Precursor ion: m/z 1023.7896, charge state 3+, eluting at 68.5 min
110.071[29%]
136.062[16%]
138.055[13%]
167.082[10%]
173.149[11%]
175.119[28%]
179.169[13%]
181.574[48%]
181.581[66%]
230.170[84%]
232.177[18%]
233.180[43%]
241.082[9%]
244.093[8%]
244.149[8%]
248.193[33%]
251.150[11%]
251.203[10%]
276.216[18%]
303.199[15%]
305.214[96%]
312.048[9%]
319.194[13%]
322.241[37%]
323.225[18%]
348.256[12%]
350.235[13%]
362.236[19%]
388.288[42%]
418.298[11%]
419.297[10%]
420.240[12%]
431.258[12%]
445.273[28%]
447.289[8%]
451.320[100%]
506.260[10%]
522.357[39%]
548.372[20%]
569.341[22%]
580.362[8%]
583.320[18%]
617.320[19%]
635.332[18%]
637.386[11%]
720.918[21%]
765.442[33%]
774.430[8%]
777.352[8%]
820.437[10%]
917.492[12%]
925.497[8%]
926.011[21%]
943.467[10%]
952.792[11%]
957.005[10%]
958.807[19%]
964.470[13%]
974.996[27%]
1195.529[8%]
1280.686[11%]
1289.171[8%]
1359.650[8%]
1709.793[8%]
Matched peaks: y1 +K(tmtpro) at 451.320, y2 +A at 522.357, y3 +D at 637.386, y3^2 at 319.194, y5 +GA at 765.442, y9^2 at 720.918, y13^2 at 957.005, b1 +(tmtpro)-G at 362.236, b2-98 at 445.273, b4-98 at 617.320, b5-98 at 777.352, int. ADG at 244.093, cleaved tag at 305.214
Proposed peptide: (tmtpro)-GT(ph)GDC(cam)S(ph)DEEVDGK(tmtpro)ADGADAK(tmtpro)
Confidence in the match: 0.99
Precursor error: -1.1 ppm
Cleavages seen: 7 of 19
Neutral mass: 3068.347 Da
Residues whose order the peaks leave open: T2-D7, E8-D11, G12-D15, G16-A17

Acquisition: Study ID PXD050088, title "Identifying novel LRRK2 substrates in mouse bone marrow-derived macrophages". Species: Mus musculus. Experimental condition: material: bone marrow-derived macrophages. Protease used: trypsin. Fragment spectra were generated by HCD and measured on Orbitrap Eclipse.